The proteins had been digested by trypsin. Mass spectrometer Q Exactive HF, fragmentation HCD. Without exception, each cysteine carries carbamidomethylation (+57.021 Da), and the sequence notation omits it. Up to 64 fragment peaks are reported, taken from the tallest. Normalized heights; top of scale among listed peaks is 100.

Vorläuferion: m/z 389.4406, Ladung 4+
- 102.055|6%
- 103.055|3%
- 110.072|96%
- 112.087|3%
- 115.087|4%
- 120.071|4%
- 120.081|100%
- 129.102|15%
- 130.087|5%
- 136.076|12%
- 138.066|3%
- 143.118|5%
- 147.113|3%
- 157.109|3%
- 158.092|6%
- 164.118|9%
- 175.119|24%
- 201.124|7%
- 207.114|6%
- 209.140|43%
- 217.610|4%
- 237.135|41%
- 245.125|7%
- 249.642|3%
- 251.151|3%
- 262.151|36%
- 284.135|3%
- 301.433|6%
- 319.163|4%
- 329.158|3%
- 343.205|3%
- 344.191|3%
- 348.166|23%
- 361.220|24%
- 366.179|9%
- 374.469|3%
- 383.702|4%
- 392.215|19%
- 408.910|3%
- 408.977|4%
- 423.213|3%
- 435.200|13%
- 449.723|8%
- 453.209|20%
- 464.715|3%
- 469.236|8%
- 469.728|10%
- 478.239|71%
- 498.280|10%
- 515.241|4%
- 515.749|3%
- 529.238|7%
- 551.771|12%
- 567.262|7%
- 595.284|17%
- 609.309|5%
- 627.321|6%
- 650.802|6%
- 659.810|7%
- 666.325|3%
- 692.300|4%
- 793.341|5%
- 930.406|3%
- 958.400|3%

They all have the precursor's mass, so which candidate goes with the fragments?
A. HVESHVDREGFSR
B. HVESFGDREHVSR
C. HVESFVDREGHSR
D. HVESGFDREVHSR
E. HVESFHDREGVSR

Choice B (HVESFGDREHVSR). The number of matched b and y ions is 8 for A, 18 for B, 10 for C, 16 for D and 11 for E.

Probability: 99%
Marked peaks: imm(E) = 102.06, imm(H) = 110.07, imm(R-NH3) = 112.09, imm(F) = 120.08, y1-H2O = 157.11, y1-NH3 = 158.09, y1 = 175.12, a2 = 209.14, b2 = 237.14, y2-NH3 = 245.13, y4 2+ = 249.64, y2 = 262.15, y8 3+ = 319.16, int(GDR) = 329.16, y3-H2O = 343.21, y3-NH3 = 344.19, b3-H2O = 348.17, y3 = 361.22, b3 = 366.18, y6-NH3 2+ = 383.70, y6 2+ = 392.22, int(REH) = 423.21, b4-H2O = 435.20, y7 2+ = 449.72, b4 = 453.21, b8 2+ = 464.72, y8-H2O 2+ = 469.24, y8-NH3 2+ = 469.73, y8 2+ = 478.24, y4 = 498.28, b9 2+ = 529.24, y9 2+ = 551.77, y10 2+ = 595.28, y5-H2O = 609.31, y5 = 627.32, y11-H2O 2+ = 650.80, y11 2+ = 659.81